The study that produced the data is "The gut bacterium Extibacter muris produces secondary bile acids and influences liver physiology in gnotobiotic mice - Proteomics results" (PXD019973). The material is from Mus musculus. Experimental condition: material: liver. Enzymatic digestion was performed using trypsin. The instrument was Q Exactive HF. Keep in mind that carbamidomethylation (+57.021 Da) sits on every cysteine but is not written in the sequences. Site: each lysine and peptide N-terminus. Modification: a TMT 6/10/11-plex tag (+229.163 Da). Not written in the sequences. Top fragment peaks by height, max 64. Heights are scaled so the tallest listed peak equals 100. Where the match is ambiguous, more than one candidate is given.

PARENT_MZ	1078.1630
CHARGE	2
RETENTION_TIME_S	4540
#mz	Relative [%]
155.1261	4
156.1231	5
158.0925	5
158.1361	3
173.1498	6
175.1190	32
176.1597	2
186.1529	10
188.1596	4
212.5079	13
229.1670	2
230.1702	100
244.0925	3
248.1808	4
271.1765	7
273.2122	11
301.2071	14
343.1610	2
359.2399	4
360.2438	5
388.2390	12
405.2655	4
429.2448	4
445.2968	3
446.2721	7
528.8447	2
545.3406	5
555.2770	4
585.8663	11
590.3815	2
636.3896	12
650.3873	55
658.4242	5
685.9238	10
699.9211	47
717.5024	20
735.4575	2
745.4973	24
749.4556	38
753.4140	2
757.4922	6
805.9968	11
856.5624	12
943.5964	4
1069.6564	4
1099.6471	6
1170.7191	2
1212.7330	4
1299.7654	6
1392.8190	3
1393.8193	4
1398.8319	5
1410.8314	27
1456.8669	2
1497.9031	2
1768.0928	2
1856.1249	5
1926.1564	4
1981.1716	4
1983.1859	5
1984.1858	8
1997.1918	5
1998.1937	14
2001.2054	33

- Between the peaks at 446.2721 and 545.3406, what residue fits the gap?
  Between the peaks lies a gap of 99.0685, matching valine (V), for which the residue mass is 99.0684.

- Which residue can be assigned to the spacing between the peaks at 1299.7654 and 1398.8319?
  The gap is 99.0665, which matches valine (V), residue mass 99.0684.

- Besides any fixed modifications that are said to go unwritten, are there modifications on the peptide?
  No, none.

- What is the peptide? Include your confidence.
  * ASKPTLNEVVIVSAIR (confidence 99%)

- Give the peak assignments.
  y(1)-NH3 158.0925, y(1) 175.1190, intact tag 230.1702, internal NE 244.0925, y(2)-NH3 271.1765, a(1) 273.2122, b(1) 301.2071, internal NEV 343.1610, y(3) 359.2399, a(2) 360.2438, b(2) 388.2390, y(4)-NH3 429.2448, internal SK 445.2968, y(4) 446.2721, y(5) 545.3406, internal PTLNE 555.2770, b(8)++ 650.3873, y(6) 658.4242, b(9)++ 699.9211, a(3) 717.5024, b(3) 745.4973, b(10)++ 749.4556, y(7) 757.4922, b(11)++ 805.9968, y(8) 856.5624, b(5) 943.5964, parent-NH3++ 1069.6564, y(10) 1099.6471, b(7) 1170.7191, y(11) 1212.7330, b(8) 1299.7654, y(13)-H2O 1392.8190, y(13)-H2O isotope 1393.8193, b(9) 1398.8319, y(13) 1410.8314, b(10) 1497.9031, y(14) 1768.0928

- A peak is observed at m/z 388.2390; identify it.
  Ion: b(2). m/z: 388.2390. Corresponds to the first 2 residues (AS), charge 1+.

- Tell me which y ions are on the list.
  y1, y3, y4, y5, y6, y7, y8, y10, y11, y13 and y14.

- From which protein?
  Acetyl-CoA acetyltransferase, mitochondrial (Acat1, Q8QZT1), residues 31 to 46.